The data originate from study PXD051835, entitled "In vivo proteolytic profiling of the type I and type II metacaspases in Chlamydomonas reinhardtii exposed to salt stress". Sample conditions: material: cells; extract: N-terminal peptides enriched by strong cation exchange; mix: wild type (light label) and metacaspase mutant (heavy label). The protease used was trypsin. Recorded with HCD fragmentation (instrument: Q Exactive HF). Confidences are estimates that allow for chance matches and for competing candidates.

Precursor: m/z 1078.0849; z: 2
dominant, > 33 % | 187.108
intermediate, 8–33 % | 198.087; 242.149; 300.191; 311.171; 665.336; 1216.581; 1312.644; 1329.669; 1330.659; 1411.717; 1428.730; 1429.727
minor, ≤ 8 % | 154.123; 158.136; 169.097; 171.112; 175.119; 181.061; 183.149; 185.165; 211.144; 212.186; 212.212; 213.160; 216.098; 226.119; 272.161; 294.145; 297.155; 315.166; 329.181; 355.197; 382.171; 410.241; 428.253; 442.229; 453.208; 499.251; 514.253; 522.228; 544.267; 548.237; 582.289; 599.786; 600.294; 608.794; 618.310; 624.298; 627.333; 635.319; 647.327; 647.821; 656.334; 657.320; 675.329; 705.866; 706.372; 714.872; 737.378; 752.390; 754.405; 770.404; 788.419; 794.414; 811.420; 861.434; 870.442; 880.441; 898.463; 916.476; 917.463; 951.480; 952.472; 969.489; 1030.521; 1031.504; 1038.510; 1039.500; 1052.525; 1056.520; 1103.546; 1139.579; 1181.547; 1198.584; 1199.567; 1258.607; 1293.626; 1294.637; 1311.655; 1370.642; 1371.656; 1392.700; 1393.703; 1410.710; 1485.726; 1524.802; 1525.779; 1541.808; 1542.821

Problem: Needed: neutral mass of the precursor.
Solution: 2154.155 Da, calculated as (m/z − 1.00728) × 2.

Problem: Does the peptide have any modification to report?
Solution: Negative.

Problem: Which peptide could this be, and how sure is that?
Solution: VATTSGTGLQNGELVLQSVLPA
Confidence: 0.99
Competing matches: n/a

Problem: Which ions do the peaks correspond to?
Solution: {"y2-18": 169.097, "b2": 171.112, "internal LP-28": 183.149, "internal LV-28": 185.165, "y2": 187.108, "internal QS-18": 198.087, "internal LP": 211.144, "internal LV": 213.160, "internal QS": 216.098, "internal LQ": 242.149, "b3": 272.161, "internal QSV-18": 297.155, "y3": 300.191, "internal LQS-18": 311.171, "internal QSV": 315.166, "internal LQS": 329.181, "b4-18": 355.197, "internal VLQS": 428.253, "b5-18": 442.229, "b6-18": 499.251, "b7-18": 600.294, "b7": 618.310, "b8-18": 657.320, "b8": 675.329, "b9-18": 770.404, "b9": 788.419, "b10-18": 898.463, "b10": 916.476, "b11": 1030.521, "b13-18": 1198.584, "b13-17": 1199.567, "b13": 1216.581, "b14-18": 1311.655, "b14-17": 1312.644, "b14": 1329.669, "b15-18": 1410.710, "b15-17": 1411.717, "b15": 1428.730, "b15+i": 1429.727, "b16-17": 1524.802, "b16": 1541.808, "b16+i": 1542.821}

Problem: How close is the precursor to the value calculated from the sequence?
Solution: Error in ppm: +0.9 (calculated m/z 1078.0839).

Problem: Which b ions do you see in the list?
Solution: b2, b3, b7, b8, b9, b10, b11, b13, b14, b15 and b16.